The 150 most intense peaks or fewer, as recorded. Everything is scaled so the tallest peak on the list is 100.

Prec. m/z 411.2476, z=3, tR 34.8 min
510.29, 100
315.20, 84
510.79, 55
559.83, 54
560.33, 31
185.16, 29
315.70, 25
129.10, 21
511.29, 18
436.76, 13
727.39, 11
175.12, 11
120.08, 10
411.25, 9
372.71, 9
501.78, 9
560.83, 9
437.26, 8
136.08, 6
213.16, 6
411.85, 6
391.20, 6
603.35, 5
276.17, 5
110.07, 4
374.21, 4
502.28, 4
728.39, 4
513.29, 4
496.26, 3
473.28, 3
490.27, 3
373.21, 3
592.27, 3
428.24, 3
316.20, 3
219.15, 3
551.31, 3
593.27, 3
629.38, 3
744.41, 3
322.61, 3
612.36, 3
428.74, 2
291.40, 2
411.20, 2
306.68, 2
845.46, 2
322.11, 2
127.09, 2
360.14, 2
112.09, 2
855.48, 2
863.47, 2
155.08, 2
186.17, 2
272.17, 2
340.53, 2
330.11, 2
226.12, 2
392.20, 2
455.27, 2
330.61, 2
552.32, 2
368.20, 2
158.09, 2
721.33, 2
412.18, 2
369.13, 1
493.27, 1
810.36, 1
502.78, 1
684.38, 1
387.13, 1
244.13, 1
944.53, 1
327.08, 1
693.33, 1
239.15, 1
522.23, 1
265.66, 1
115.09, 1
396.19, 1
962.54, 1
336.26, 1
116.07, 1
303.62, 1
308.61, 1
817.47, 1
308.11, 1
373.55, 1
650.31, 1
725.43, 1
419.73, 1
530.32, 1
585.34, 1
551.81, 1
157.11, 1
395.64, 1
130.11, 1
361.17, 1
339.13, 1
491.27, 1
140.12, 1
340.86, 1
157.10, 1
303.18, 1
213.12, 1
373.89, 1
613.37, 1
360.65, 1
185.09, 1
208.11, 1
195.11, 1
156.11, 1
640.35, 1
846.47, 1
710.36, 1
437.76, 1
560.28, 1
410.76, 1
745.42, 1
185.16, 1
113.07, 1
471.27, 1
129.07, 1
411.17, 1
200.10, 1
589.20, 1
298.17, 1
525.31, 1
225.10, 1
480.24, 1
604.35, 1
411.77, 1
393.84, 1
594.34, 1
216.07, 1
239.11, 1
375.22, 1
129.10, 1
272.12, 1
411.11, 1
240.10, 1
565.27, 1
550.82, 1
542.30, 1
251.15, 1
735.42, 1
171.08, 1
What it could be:
#1 IVFKDVRAQR (confidence 0.99)
Elemental formula: C55H94N18O14 | Calculated monoisotopic mass: 1230.7197 Da | Intensity explained: 79% | Protein match: Suppressor of cytokine signaling 6 (SOCS6, O14544) | Taxon: Homo sapiens | Neutral mass: 1230.721 Da | Residues the ladder does not order: none
Explained peaks:
510.29,y8²⁺
315.20,y5²⁺
510.79,y8²⁺ iso1
559.83,y9²⁺
560.33,y9²⁺ iso1
185.16,a2
315.70,y5²⁺ iso1
511.29,y8²⁺ iso2
436.76,y7²⁺
727.39,y6-NH3
175.12,y1
120.08,imm F
411.25,prec³⁺
372.71,y6²⁺
501.78,y8-NH3²⁺
560.83,y9²⁺ iso2
437.26,y7²⁺ iso1
213.16,b2
391.20,internal FKD
603.35,b5
276.17,internal FK
374.21,y3
502.28,y8-NH3²⁺ iso1
728.39,y6-NH3 iso1
513.29,y4-NH3
490.27,internal VFKD
373.21,y6²⁺ iso1
428.24,y7-NH3²⁺
316.20,y5²⁺ iso2
551.31,y9-NH3²⁺
629.38,y5
744.41,y6
612.36,y5-NH3
428.74,y7-NH3²⁺ iso1
306.68,y5-NH3²⁺
112.09,imm R-NH3
855.48,y7-NH3
186.17,a2 iso1
340.53,y8³⁺
392.20,internal FKD iso1
455.27,internal VRAQ
552.32,y9-NH3²⁺ iso2
158.09,y1-NH3
502.78,y8-NH3²⁺ iso2
244.13,internal KD
265.66,y4²⁺
373.55,y9³⁺
530.32,y4
585.34,b5-H2O
551.81,y9-NH3²⁺ iso1
157.11,y1-H2O
491.27,internal VFKD iso1
340.86,y8³⁺ iso1
303.18,y2
373.89,y9³⁺ iso1
613.37,y5-NH3 iso1
437.76,y7²⁺ iso2
745.42,y6 iso1
200.10,internal AQ
604.35,b5 iso1
375.22,y3 iso1
550.82,y9-H2O²⁺

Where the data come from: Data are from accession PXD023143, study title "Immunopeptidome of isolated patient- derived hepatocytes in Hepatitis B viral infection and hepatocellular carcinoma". Sampled organism(s): Homo sapiens. Conditions of this sample: extract: HLA-I bound peptides (immunoprecipitation). Take into account that no protease digestion was applied to these peptides. Fragment spectra were generated by HCD and measured on Orbitrap Fusion Lumos.